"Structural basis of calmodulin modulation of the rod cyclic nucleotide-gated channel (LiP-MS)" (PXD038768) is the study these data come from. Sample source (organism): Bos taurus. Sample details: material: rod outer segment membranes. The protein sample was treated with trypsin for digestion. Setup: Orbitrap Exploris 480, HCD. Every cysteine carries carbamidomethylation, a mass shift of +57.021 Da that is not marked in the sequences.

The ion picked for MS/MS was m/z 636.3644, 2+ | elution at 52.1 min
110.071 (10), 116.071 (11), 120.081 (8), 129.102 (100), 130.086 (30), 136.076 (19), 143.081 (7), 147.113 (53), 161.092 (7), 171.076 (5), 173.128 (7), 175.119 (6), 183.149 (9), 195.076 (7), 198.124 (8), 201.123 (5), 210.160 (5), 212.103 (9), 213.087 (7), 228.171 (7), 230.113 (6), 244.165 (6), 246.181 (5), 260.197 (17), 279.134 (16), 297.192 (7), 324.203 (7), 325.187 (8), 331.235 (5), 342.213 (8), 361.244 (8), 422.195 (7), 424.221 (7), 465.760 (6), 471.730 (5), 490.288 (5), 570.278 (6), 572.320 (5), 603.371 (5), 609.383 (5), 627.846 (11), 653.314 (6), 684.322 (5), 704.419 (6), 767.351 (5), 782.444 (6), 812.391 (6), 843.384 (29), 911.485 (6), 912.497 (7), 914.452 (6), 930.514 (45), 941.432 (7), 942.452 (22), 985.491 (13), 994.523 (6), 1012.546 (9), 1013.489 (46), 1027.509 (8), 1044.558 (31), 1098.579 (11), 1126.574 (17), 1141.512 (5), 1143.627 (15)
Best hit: KVNPETLETIK (confidence 99%)
Modified residues: none
Calculated mass: 1270.7133 Da
Intensity explained: 51%
Source protein: Retinoid isomerohydrolase (RPE65, Q28175)
Taxon: Bos taurus
Observed mass: 1270.714 Da
Specificity: one end was not made by the enzyme
Residues the ladder does not order: P4-E5
Peak identities:
m/z 147.113: y1
m/z 260.197: y2
m/z 361.244: y3
m/z 490.288: y4
m/z 603.371: y5
m/z 704.419: y6
m/z 930.514: y8
m/z 465.760: y8²⁺
m/z 1044.558: y9
m/z 1143.627: y10
m/z 572.320: y10²⁺
m/z 228.171: b2
m/z 342.213: b3
m/z 782.444: b7
m/z 911.485: b8
m/z 129.102: y1-H2O
m/z 130.086: y1-NH3
m/z 912.497: y8-H2O
m/z 210.160: b2-H2O
m/z 324.203: b3-H2O
m/z 325.187: b3-NH3
m/z 994.523: b9-H2O
m/z 627.846: precursor-NH3²⁺
m/z 570.278: PETLE internal